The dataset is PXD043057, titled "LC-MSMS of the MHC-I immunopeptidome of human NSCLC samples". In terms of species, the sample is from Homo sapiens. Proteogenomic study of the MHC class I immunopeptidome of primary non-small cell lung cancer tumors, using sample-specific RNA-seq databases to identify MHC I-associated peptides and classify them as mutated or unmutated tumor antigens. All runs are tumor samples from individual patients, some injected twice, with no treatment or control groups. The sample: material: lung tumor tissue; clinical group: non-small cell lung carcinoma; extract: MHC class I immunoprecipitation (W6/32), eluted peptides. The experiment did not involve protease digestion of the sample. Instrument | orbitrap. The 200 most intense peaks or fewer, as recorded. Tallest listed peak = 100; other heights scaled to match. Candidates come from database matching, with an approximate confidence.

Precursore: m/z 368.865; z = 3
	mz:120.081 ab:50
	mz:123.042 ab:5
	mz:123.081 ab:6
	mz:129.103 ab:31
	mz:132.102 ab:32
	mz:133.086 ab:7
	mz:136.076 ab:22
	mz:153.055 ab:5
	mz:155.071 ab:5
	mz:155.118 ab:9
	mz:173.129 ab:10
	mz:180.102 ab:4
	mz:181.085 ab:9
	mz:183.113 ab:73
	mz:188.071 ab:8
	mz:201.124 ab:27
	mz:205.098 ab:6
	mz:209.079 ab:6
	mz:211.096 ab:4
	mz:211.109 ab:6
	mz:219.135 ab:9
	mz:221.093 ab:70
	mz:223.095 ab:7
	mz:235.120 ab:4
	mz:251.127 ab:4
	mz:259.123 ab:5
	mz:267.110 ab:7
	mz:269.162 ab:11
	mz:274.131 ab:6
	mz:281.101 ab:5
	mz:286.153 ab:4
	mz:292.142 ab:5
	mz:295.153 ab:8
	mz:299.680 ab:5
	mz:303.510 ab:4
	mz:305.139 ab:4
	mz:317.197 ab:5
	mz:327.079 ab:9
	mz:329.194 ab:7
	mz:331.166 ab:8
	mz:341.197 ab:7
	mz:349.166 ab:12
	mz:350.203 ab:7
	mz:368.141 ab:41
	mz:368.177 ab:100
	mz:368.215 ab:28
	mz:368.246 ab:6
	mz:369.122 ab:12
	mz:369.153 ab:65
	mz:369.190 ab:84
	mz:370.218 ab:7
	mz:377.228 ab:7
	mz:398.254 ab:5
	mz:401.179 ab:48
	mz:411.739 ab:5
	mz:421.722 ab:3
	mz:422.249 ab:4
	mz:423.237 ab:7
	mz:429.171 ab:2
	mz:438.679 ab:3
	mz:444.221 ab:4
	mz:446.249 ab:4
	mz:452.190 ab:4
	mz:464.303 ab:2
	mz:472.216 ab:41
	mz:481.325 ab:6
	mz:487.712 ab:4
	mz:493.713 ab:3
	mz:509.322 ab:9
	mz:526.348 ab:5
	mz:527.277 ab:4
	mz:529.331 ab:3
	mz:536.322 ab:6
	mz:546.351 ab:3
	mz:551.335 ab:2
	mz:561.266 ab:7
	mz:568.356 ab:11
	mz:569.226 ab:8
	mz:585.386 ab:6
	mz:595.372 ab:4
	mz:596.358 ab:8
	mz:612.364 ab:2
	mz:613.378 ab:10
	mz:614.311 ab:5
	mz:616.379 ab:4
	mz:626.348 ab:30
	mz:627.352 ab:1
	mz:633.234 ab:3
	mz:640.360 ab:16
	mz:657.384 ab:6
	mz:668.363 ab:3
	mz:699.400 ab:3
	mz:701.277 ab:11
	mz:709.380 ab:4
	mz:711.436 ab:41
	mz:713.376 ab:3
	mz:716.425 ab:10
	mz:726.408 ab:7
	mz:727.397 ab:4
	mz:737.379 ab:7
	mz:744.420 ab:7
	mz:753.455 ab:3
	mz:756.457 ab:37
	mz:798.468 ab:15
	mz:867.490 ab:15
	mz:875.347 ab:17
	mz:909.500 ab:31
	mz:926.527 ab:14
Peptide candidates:
* REDAPIGPHL (90%)
Explained intensity: 11%; Cleavages seen: 7 of 9; Taxon: Homo sapiens; Measured neutral mass: 1103.573 Da; Stretches of unproven order: R1-E2, G7-P8
Peak labels: 132.102 y1, 269.162 y2, 286.153 b2, 401.179 b3, 423.237 y4, 444.221 a4, 472.216 b4, 536.322 y5